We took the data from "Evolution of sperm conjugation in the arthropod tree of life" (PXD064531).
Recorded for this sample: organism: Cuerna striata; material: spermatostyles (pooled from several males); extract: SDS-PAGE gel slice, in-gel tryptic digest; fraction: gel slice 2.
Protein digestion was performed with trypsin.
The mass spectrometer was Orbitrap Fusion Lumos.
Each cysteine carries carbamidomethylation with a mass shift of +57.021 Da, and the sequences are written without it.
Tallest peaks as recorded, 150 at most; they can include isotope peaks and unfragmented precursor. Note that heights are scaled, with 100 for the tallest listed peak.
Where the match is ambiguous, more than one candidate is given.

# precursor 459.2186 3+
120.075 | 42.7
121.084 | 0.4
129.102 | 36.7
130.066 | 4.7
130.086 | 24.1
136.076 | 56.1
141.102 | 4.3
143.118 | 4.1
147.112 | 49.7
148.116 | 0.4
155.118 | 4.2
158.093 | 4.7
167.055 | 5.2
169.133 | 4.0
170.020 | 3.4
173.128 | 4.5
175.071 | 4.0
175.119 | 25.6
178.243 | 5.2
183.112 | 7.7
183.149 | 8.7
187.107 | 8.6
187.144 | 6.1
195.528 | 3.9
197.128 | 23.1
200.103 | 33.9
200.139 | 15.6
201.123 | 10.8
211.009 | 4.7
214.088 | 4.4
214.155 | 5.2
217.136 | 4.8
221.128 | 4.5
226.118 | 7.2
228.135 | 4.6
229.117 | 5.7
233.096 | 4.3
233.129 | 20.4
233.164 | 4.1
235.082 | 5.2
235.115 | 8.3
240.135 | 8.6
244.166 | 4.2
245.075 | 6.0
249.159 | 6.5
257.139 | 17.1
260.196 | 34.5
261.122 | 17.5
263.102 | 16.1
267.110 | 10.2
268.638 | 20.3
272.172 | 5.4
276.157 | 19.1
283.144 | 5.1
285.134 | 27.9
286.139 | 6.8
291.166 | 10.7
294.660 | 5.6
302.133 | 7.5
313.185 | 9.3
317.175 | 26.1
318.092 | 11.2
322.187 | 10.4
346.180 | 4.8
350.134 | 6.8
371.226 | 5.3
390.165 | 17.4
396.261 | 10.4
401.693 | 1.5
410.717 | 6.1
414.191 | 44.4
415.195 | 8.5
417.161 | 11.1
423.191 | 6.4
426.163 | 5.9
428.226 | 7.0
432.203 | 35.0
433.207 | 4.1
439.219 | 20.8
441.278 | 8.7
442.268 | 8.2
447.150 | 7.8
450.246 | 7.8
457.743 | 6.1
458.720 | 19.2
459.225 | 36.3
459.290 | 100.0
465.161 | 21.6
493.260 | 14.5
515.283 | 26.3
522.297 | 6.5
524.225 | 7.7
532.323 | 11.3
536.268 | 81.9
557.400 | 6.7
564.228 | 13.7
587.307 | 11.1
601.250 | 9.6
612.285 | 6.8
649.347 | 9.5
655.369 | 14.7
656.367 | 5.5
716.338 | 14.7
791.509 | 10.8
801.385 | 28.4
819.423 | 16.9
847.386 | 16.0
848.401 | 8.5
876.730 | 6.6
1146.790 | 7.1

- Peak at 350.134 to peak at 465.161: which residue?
  That is a gap of 115.027, so it matches aspartate (D) (residue mass 115.027).

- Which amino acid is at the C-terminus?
  Lysine, i.e. K.

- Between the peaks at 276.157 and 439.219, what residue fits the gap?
  Gap: 163.062 | Match: tyrosine (Y) | Residue mass: 163.063

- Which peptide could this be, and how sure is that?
  FDSDVYLPYEK [0.99]

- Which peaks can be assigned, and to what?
  y4 536.268, imm. Y 136.076, y1 147.112, y1-H2O 129.102, y1-NH3 130.086, b4 465.161, y3 439.219, y4++ 268.638, y2 276.157, PYE internal 390.165, b2 263.102, b5 564.228, DSD internal 318.092, DSDV internal 417.161, y5 649.347, b4-H2O 447.150, SDV internal 302.133, b3 350.134, y2-NH3++ 130.066, y1 13C 148.116

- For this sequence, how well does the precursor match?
  Compared with the calculated m/z (459.2187), the error amounts to -0.3 ppm.

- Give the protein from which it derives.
  Aconitase/3-isopropylmalate dehydratase large subunit alpha/beta/alpha domain-containing protein (g.37027, A0A1B6EQJ4, Cuerna arida), residues 25 to 35.